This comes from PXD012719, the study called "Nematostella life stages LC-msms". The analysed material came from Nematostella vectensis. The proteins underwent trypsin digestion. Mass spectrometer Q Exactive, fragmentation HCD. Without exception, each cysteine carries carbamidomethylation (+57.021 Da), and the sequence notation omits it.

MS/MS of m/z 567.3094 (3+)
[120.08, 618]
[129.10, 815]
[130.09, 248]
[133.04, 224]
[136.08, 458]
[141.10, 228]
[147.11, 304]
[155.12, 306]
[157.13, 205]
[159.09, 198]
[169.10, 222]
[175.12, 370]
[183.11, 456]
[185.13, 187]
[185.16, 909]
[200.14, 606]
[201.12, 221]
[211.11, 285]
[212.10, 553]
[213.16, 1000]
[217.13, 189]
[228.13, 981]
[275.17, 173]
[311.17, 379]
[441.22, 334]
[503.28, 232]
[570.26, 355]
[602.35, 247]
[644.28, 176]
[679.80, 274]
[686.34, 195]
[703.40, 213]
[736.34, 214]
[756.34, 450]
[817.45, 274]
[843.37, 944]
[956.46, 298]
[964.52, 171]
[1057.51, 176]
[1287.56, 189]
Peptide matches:
1. IVVPNVTCNTVDIQK, probability 0.90
Chemical formula: C73H126N20O24S | Precursor error: +5.2 ppm | Explained intensity: 35% | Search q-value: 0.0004 | Order not fixed by the main ion series: I1-V2, V3-C8, D12-I13
Marked peaks:
129.10 y1-H2O
130.09 y1-NH3
133.04 imm. C(cam)
147.11 y1
185.16 a2
213.16 b2
275.17 y2
311.17 int. VPN
503.28 y4
602.35 y5
686.34 y12-NH3^2
703.40 y6
817.45 y7